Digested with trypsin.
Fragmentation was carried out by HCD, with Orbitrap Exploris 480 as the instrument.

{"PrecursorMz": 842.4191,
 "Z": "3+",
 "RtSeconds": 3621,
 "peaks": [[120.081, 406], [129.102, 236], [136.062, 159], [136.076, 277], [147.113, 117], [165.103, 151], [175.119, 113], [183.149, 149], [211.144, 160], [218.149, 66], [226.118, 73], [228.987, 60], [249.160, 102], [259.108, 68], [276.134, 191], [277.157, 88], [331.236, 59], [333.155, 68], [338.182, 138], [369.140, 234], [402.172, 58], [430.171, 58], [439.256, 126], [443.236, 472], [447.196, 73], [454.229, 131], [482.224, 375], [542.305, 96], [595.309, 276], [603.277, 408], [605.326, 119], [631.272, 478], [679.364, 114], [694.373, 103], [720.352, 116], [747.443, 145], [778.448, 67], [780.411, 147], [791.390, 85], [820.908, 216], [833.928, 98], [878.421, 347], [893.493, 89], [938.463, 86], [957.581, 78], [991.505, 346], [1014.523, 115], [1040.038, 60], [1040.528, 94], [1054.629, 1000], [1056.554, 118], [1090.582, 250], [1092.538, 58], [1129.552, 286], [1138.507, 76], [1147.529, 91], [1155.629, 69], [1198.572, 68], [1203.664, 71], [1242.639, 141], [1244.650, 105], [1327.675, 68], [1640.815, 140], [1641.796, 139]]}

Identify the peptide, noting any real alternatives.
{"FQGNPLIDPDTGDVYLTHVPGNR": "99%"}

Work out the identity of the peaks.
imm F (120.081), imm Y (136.076), y1 (175.119), b2-NH3 (259.108), b2 (276.134), b3 (333.155), internal THV (338.182), b4-NH3 (430.171), internal PLID (439.256), y4 (443.236), b4 (447.196), y5 (542.305), y6 (679.364), y7 (780.411), y15++ (820.908), y16++ (878.421), y8 (893.493), y18++ (991.505), y19++ (1040.038), y9 (1056.554), y10 (1155.629), b11 (1198.572), y12 (1327.675), y15 (1640.815)

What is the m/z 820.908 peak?
The ion y15++ accounts for m/z 820.908: the last 15 residues (PDTGDVYLTHVPGNR), charge 2+.

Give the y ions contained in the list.
y1, y4, y5, y6, y7, y8, y9, y10, y12, y15, y16, y18 and y19.

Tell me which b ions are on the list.
b2, b3, b4 and b11.

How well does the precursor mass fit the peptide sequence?
That is an error of +0.3 ppm, since the calculated m/z is 842.4188.